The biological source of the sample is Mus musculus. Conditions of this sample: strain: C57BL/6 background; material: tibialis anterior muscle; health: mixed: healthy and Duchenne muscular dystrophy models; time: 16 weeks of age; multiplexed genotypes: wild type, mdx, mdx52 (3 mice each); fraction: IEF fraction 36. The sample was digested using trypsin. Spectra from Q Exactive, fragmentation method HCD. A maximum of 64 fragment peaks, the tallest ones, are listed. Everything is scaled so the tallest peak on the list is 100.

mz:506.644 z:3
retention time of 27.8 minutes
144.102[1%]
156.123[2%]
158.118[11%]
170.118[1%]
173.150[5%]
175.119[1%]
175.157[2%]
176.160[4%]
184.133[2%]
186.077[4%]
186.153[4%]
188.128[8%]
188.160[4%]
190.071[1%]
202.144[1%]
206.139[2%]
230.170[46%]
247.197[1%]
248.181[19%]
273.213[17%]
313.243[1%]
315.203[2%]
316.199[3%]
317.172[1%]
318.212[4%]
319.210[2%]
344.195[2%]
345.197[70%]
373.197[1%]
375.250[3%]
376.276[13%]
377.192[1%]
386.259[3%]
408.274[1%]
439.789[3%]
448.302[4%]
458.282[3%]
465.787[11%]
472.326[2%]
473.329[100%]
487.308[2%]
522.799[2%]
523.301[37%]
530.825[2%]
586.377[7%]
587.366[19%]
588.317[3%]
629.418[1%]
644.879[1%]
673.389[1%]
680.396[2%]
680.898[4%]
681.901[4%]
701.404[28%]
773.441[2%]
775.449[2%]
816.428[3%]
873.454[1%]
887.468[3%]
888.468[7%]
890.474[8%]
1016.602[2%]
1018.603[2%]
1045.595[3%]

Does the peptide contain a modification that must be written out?
Yes. To report: a TMT 6/10/11-plex tag on the N-terminus, deamidation on N1, a TMT 6/10/11-plex tag on K3 and a TMT 6/10/11-plex tag on K7.

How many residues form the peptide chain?
Length: 7 residues.

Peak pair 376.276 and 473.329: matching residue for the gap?
The gap equals 97.053 and corresponds to proline (P), which has a residue mass of 97.053.

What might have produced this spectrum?
  (tmt)-N(deam)IK(tmt)DDPK(tmt): 0.99

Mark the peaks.
tag ion 230.170
b1 345.197
y1 376.276
b3^2 408.274
b2 458.282
b4^2 465.787
y2 473.329
b5^2 523.301
y5^2 530.825
int IK(tmt)D 586.377
y6^2 587.366
int K(tmt)DD 588.317
int IK(tmt)DD 701.404
b5 1045.595

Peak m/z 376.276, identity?
The m/z 376.276 peak is y1, meaning the last residue (K), charge 1+.